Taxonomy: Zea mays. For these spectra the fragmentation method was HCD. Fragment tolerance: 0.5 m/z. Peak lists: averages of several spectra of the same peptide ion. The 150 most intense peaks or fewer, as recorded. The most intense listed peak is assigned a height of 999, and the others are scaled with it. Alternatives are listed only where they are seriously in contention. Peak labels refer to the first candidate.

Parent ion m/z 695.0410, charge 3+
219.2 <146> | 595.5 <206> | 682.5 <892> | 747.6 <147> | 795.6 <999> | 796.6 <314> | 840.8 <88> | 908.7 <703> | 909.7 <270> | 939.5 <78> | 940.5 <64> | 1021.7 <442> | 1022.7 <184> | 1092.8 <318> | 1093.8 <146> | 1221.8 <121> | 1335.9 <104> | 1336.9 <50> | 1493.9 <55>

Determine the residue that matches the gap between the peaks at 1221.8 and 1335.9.
The step is 114.1; asparagine (N) has residue mass 114.0 and matches it.

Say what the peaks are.
595.5 y5, 682.5 y6, 795.6 y7, 908.7 y8, 1021.7 y9, 1092.8 y10, 1221.8 y11, 1335.9 y12, 1493.9 y14, 747.6 y14(2+), 840.8 y15(2+), 219.2 b2, 796.6 y7 M+1, 909.7 y8 M+1, 1022.7 y9 M+1, 1093.8 y10 M+1, 1336.9 y12 M+1

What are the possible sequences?
AFQGWGTNEALIISILGHR (confidence 0.99)

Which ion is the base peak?
The peak at m/z 795.6 comes from y7, that is, the last 7 residues (ISILGHR), charge 1+.

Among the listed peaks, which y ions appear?
y5, y6, y7, y8, y9, y10, y11, y12, y14 and y15.